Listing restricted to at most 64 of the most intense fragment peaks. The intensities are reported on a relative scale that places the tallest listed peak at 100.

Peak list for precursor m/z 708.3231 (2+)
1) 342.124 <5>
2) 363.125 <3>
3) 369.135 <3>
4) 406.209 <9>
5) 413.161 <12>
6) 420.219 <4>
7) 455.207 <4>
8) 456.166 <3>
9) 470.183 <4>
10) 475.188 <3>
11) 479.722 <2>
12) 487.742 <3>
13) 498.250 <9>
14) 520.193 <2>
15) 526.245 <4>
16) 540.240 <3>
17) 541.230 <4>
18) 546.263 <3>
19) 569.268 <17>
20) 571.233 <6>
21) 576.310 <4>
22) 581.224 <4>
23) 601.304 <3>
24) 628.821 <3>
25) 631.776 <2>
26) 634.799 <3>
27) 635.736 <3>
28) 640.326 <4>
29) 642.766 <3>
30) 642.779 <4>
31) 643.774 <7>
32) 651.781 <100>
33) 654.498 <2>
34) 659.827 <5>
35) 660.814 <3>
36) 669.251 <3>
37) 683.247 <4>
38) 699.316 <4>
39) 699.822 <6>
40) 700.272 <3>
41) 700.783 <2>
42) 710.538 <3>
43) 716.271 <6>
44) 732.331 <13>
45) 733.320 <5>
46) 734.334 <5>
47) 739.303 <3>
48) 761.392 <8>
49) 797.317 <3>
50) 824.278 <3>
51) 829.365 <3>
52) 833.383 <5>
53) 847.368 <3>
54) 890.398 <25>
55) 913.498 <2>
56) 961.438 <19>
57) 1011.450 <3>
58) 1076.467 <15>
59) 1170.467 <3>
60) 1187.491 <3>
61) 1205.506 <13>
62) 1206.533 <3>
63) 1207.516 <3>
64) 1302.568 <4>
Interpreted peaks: 406.21 -> y3, 569.27 -> y4, 732.33 -> y5, 833.38 -> y6, 890.40 -> y7, 961.44 -> y8, 1076.47 -> y9, 1205.51 -> y10, 1302.57 -> y11, 651.78 -> y11++, 455.21 -> b4, 526.25 -> b5, 847.37 -> b8, 1170.47 -> b10, 1187.49 -> y10-H2O, 642.78 -> y11-H2O++, 829.37 -> b8-H2O, 498.25 -> a5, 699.32 -> p-H2O++, 342.12 -> PED internal, 413.16 -> PEDA internal, 470.18 -> PEDAG internal, 571.23 -> PEDAGT internal, 699.82 -> p-H2O++ isotope
Likeliest peptide: LPEDAGTYYC(cam)VK
Probability correct: 99%
Not ruled out: none found
PTMs: carbamidomethylation on C10
Molecular formula: C63H94N14O21S
Theoretical neutral mass: 1414.6439 Da
Precursor mass error: -8.6 ppm
Matched intensity: 68%
Backbone bonds with an ion: 10 of 11
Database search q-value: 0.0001
Neutral mass: 1414.632 Da
Residues the ladder does not order: V11-K12

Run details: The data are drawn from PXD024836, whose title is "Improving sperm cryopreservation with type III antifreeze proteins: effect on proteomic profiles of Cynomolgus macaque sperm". The sample: organism: Macaca fascicularis; material: sperm. Digestion of the proteins employed trypsin. Which instrument? timsTOF Pro.